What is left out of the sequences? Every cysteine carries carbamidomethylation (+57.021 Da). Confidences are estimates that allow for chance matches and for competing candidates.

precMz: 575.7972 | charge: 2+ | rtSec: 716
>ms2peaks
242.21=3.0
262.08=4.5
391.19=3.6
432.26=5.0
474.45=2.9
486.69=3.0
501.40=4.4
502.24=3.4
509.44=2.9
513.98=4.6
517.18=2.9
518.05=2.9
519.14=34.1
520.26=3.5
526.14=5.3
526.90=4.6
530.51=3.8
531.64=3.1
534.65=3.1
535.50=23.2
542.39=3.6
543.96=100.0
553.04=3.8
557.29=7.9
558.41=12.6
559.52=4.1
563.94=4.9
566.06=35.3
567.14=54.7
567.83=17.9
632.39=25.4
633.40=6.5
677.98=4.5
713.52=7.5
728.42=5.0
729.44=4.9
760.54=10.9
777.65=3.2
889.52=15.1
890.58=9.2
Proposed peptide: NM[+15.9949]EKLSSGLR (secure, 98%)
Mods: oxidation on M2
Error: -1.2 ppm
Explained intensity: 37%
Backbone bonds with an ion: 4 of 9
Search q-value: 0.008
From protein: Flagellin (hag, P02968)
Peak identities: 262.08 [b2+], 391.19 [b3+], 432.26 [y4+], 519.14 [b4+], 520.26 [b4+ iso1], 567.14 [parent-H2O++], 632.39 [y6+], 633.40 [y6+ iso1], 760.54 [y7+], 889.52 [y8+], 890.58 [y8+ iso1]

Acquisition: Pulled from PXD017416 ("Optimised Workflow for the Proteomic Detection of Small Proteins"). The sample was obtained from Bacillus subtilis subsp. subtilis str. 168. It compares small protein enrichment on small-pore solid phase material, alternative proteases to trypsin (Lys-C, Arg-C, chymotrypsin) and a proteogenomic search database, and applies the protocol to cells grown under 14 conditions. Protein cleavage by trypsin. Fragmentation mode: CID. MS2 resolution: low (0.5 m/z tolerance).